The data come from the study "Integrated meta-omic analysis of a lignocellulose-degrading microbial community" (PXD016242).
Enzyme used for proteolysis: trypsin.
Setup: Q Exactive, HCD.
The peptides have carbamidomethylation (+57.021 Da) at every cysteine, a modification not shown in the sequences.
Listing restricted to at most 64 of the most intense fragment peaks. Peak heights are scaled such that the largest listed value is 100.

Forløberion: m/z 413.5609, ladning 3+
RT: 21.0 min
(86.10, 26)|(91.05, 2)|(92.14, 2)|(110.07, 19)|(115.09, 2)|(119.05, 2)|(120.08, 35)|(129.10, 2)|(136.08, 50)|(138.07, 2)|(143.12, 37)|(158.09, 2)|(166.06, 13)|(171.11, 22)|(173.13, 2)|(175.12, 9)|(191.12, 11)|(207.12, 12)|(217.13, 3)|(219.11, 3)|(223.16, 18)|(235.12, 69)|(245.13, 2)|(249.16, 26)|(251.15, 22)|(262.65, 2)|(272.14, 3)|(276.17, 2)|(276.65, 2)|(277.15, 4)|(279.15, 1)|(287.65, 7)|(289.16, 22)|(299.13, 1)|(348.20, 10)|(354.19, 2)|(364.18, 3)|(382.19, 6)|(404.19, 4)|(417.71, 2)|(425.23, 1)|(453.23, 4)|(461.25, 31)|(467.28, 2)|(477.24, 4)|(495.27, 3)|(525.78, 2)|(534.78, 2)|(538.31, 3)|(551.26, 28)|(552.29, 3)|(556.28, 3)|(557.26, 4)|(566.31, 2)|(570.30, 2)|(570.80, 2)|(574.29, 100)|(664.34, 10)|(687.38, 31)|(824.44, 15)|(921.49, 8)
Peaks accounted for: 574.29 -> y_5, 235.12 -> int. PH, 143.12 -> a_2, 120.08 -> imm(F), 461.25 -> y_8++, 687.38 -> y_6, 86.10 -> imm(L/I), 251.15 -> int. HL, 171.11 -> b_2, 110.07 -> imm(H), 223.16 -> int. HL-CO, 824.44 -> y_7, 207.12 -> int. PH-CO, 191.12 -> int. AF-CO, 348.20 -> int. PHL, 175.12 -> y_1, 921.49 -> y_8, 287.65 -> y_5++, 382.19 -> int. FPH, 477.24 -> y_4, 557.26 -> y_5-NH3, 453.23 -> int. AFPH, 495.27 -> int. FPHL, 556.28 -> y_5-H2O, 552.29 -> b_5, 217.13 -> int. FP-CO, 219.11 -> int. AF, 534.78 -> y_9++, 570.80 -> y_10++ isotope, 276.65 -> b_5++, 570.30 -> y_10++, 276.17 -> y_2, 245.13 -> int. FP, 525.78 -> y_9-H2O++, 158.09 -> y_1-NH3, 299.13 -> int. PSN
Rank 1: VAFPHLPSNTR
Conf.: firm
Modified residues: none | Elemental formula: C56H87N17O15 | Theoretical neutral mass: 1237.6568 Da | Explained intensity: 74% | Backbone bonds with an ion: 9 of 10 | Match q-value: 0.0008 | Taxon: Acetivibrio thermocellus | Precursor neutral mass: 1237.661 Da | Peptide ends: one end was not made by the enzyme | Order taken from the database: S8-N9